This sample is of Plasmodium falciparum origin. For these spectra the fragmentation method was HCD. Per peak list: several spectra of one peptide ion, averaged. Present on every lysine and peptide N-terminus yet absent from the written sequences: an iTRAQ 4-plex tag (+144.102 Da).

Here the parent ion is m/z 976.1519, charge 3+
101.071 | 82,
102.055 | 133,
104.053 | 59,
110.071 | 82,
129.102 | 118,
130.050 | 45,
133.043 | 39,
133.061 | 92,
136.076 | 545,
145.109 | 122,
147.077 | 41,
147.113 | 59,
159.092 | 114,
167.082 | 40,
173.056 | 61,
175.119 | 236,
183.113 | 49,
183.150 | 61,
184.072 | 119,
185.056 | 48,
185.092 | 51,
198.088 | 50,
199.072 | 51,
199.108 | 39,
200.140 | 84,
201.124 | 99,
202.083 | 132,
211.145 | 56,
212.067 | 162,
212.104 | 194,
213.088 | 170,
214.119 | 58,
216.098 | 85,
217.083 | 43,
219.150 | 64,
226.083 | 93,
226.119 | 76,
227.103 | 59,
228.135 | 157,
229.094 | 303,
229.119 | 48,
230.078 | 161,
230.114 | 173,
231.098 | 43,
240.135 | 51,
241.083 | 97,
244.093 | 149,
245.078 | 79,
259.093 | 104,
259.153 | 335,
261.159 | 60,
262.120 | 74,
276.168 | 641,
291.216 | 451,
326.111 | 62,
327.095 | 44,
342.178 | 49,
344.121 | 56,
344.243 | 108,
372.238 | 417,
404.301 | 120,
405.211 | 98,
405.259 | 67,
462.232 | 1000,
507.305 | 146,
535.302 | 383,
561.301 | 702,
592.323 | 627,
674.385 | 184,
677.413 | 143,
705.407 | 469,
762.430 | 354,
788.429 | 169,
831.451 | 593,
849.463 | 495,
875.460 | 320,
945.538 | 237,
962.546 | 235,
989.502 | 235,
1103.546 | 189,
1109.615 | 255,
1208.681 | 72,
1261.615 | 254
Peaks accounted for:
Imm-E	102.055
Imm-Y	136.076
tag ion	145.109
int(DG)	173.056
y1	175.119
int(SL-H2O)	183.113
int(NS-H2O)	184.072
int(TN-H2O)	198.088
int(NI-CO)	200.140
int(SL)	201.124
int(NS)	202.083
int(ET-H2O)	213.088
int(VN)	214.119
int(TN)	216.098
int(NI)	228.135
int(NN)	229.094
int(ND)	230.078
int(ET)	231.098
b1	259.153
int(LF)	261.159
y2	276.168
int(NND)	344.121
a2	344.243
b2	372.238
y3	405.211
y4	462.232
a3	507.305
b3	535.302
y5	561.301
b4	592.323
y6	674.385
a5	677.413
b5	705.407
b6	762.430
y7	788.429
b7-H2O	831.451
b7	849.463
y8	875.460
b8	962.546
y9	989.502
y10	1103.546
b9	1109.615
b10	1208.681
y12	1261.615
Best hit: NIYGLGSLFVNNNDGTNNSNIVGETR
Chance of being right: 99%
Other candidates: none found
Elemental formula: C121[13C]3H196N37[15N]O44 | Explained intensity: 76% | Cleavages seen: 21 of 25 | Order not fixed by the main ion series: N11-D14, G15-T16